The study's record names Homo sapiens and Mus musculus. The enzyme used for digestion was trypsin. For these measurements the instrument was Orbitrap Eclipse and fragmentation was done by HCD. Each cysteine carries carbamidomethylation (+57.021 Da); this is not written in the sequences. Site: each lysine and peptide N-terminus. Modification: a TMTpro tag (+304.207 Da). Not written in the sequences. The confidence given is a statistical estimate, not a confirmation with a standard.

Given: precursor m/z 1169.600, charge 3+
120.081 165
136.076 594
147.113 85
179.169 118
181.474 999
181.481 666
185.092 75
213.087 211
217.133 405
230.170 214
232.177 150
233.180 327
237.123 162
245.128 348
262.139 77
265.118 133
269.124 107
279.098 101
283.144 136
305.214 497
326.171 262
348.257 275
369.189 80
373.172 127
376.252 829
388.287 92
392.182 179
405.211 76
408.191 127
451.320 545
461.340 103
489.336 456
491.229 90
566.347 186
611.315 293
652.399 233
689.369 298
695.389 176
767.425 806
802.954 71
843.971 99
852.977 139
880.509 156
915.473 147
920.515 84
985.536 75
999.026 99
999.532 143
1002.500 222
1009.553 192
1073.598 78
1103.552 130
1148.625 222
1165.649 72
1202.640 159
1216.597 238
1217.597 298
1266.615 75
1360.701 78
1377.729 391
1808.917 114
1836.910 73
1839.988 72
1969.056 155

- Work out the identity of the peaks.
  y1 +K	451.320
y2 +D	566.347
y3 +E	695.389
y5 +GY	915.473
y6 +S	1002.500
y7 +T	1103.552
y8 +Y	1266.615
b1 +A	376.252
b2 +I	489.336
b3 +Y	652.399
b4 +D	767.425
b5 +I	880.509
b6 +E	1009.553
b7 +R	1165.649
b9 +PD	1377.729
b9(2+)	689.369
b12(2+) +LIT	852.977
b14(2+) +YE	999.026
b7-NH3	1148.625
b9-NH3	1360.701
b12-H2O(2+)	843.971
a1	348.257
a2	461.340
PD-CO internal	185.092
PD internal	213.087
PF-CO internal	217.133
TY-CO internal	237.123
PF internal	245.128
TY internal	265.118
YD internal	279.098
PDL internal	326.171
RPD internal	369.189
IYD internal	392.182
PFY internal	408.191
F immonium	120.081
Y immonium	136.076
tag ion	305.214
b14(2+) isotope	999.532

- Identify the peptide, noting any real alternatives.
  AIYDIERPDLITYEPFYTSGYEDK (prob. 99%)

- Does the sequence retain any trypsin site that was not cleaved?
  No, none.

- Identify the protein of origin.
  Actin-binding LIM protein 1 (Ablim1, Q8K4G5, Mus musculus), residues 438 to 461.

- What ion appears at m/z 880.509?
  The signal at m/z 880.509 corresponds to b5, namely the first 5 residues (AIYDI), charge 1+.